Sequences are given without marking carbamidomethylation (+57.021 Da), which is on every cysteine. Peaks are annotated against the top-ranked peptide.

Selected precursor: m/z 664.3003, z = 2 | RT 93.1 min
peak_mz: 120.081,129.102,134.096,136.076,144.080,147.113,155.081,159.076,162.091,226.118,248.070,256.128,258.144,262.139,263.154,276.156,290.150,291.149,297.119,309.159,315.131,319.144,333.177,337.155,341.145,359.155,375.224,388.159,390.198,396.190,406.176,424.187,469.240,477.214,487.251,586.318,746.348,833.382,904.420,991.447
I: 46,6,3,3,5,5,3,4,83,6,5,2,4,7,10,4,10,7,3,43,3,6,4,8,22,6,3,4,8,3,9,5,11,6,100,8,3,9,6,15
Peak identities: 120.08 = immonium F, 129.10 = y1-H2O, 147.11 = y1, 155.08 = int(PG), 159.08 = int(SA), 162.09 = a1, 226.12 = int(PGA), 248.07 = int(SC), 262.14 = y2, 309.16 = a2, 319.14 = b2-H2O, 333.18 = y3, 337.16 = b2, 341.15 = int(PGAD), 390.20 = y4, 396.19 = a3, 406.18 = b3-H2O, 424.19 = b3, 469.24 = y5-H2O, 477.21 = b4-H2O, 487.25 = y5, 586.32 = y6, 746.35 = y7, 833.38 = y8, 904.42 = y9, 991.45 = y10
Ranking:
* (+42.01)-FFSASCVPGADK: 99%
Modifications: acetylation on the N-terminus; Molecular formula: C59H86N14O19S; Calculated mass: 1326.5914 Da; Precursor mass error: -4.1 ppm; Intensity explained: 87%; Measured neutral mass: 1326.586 Da

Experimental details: The sample originates from Homo sapiens. The digest was prepared with trypsin. Fragmentation used: HCD.